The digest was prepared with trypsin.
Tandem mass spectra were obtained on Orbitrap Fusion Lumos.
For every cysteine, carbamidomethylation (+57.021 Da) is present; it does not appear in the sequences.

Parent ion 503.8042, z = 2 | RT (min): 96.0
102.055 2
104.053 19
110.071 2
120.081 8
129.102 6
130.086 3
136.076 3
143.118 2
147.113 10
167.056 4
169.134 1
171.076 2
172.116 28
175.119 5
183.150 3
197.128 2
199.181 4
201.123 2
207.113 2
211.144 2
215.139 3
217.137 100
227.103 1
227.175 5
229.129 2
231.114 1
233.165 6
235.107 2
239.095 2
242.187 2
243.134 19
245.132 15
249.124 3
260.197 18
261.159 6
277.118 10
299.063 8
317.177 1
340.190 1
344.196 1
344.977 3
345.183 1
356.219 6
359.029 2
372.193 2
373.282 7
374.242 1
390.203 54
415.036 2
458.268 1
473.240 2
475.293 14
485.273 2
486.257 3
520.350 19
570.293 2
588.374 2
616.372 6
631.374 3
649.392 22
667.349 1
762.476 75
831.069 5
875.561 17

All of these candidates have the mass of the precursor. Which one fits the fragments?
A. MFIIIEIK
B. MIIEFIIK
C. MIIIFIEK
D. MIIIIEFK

Answer: B (MIIEFIIK). Matched b and y ions by option: 3 for A, 8 for B, 5 for C and 5 for D.

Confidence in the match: 99%
Marked peaks: 102.055: Imm-E | 104.053: Imm-M | 120.081: Imm-F | 129.102: y1-H2O | 130.086: y1-NH3 | 147.113: y1 | 199.181: int(II-CO) | 215.139: int(IE-CO) | 217.137: a2 | 227.175: int(II) | 233.165: int(FI-CO) | 242.187: y2-H2O | 243.134: int(IE) | 245.132: b2 | 249.124: int(EF-CO) | 260.197: y2 | 261.159: int(FI) | 277.118: int(EF) | 356.219: int(IIE) | 372.193: int(IEF-H2O) | 373.282: y3 | 374.242: int(FII) | 390.203: int(IEF) | 520.350: y4 | 649.392: y5 | 762.476: y6 | 875.561: y7